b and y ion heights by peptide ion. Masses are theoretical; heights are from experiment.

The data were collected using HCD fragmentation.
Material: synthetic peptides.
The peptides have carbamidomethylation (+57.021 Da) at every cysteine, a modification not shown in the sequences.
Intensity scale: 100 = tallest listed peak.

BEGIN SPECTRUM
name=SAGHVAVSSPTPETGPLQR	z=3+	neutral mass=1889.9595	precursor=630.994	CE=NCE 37
ProductMz	I(rel)	ion
159.076	10	b2
175.119	28	y1
257.161	8	y4++
303.178	4	y2
353.157	39	b4
449.243	31	y8++
452.225	46	b5
513.314	20	y4
523.262	57	b6
570.336	37	y5
622.331	37	b7
671.383	77	y6
709.363	9	b8
796.395	15	b9
800.426	32	y7
897.479	100	y8
998.527	6	y9
END SPECTRUM

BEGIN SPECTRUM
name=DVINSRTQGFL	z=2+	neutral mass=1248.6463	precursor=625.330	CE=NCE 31
ProductMz	I(rel)	ion
132.102	14	y1
215.103	46	b2
279.170	11	y2
328.187	8	b3
336.192	2	y3
486.249	2	b9++
518.283	2	y9++
565.298	1	y5
685.363	6	b6
721.399	11	y6
786.410	3	b7
808.431	34	y7
914.469	17	b8
922.474	100	y8
971.490	40	b9
1035.558	55	y9
1118.559	12	b10
END SPECTRUM

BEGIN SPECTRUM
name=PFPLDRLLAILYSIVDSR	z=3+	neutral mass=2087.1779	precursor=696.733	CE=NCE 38
ProductMz	I(rel)	ion
175.119	47	y1
245.128	27	b2
262.151	100	y2
377.178	8	y3
476.246	10	y4
512.303	6	b9++
589.330	10	y5
676.362	33	y6
759.954	11	y13++
839.426	31	y7
874.009	2	y15++
914.024	6	b16++
922.536	75	y16++
952.510	16	y8
996.070	7	y17++
1023.599	14	b9
1065.594	5	y9
1136.683	9	b10
1249.767	5	b11
1362.799	3	y12
END SPECTRUM

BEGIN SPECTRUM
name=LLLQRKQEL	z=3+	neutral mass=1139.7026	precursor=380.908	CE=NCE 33
ProductMz	I(rel)	ion
132.102	23	y1
227.175	22	b2
261.145	2	y2
389.203	3	y3
401.233	56	y6++
457.775	100	y7++
505.311	2	b8++
514.317	35	y8++
517.298	5	y4
673.399	23	y5
752.514	1	b6
801.458	68	y6
914.542	22	y7
END SPECTRUM

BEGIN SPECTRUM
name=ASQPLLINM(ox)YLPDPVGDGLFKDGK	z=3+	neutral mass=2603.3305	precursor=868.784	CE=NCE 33
ProductMz	I(rel)	ion
147.113	7	y1
159.076	13	b2
204.134	23	y2
319.161	15	y3
447.256	13	y4
566.803	68	y11++
594.325	19	y5
624.317	7	y12++
672.843	45	y13++
707.409	6	y6
729.385	12	y14++
764.430	47	y7
879.457	12	y8
936.479	66	y9
984.518	17	b9
1035.547	12	y10
1132.600	85	y11
1147.582	11	b10
1229.620	5	b23++
1247.627	8	y12
1344.679	100	y13
1457.763	15	y14
1620.827	9	y15
END SPECTRUM

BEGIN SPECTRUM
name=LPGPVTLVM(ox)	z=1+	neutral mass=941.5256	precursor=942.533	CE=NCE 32
ProductMz	I(rel)	ion
166.053	21	y1
211.144	15	b2
265.122	39	y2
268.166	10	b3
365.218	6	b4
378.206	10	y3
464.287	54	b5
479.253	20	y4
565.334	100	b6
675.375	19	y6
678.419	57	b7
777.487	56	b8
829.449	48	y8
END SPECTRUM

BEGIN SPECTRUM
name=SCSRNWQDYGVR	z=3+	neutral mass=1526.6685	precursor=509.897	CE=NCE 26
ProductMz	I(rel)	ion
175.119	10	y1
248.070	15	b2
331.209	17	y3
396.166	4	b6++
460.196	8	b7++
494.272	60	y4
517.709	4	b8++
597.294	3	y9++
605.246	3	b5
609.299	51	y5
640.810	100	y10++
720.826	9	y11++
737.358	10	y6
791.325	12	b6
END SPECTRUM

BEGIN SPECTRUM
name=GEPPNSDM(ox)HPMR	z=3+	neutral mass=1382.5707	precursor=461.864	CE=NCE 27
ProductMz	I(rel)	ion
187.071	28	b2
202.110	6	y3++
344.157	32	y5++
403.212	26	y3
445.186	8	y7++
502.208	6	y8++
540.271	7	y4
550.734	80	y9++
599.261	100	y10++
687.307	9	y5
889.365	7	y7
1003.408	8	y8
END SPECTRUM

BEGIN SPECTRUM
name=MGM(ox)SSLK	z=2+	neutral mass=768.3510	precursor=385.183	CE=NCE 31
ProductMz	I(rel)	ion
147.113	56	y1
189.069	22	b2
260.197	23	y2
347.229	19	y3
434.261	46	y4
581.296	16	y5
638.318	100	y6
END SPECTRUM

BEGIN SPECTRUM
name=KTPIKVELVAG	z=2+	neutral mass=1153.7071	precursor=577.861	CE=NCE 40
ProductMz	I(rel)	ion
147.076	100	y2
230.150	88	b2
246.145	9	y3
440.287	29	b4
667.450	11	b6
796.493	14	b7
909.577	18	b8
925.572	13	y9
END SPECTRUM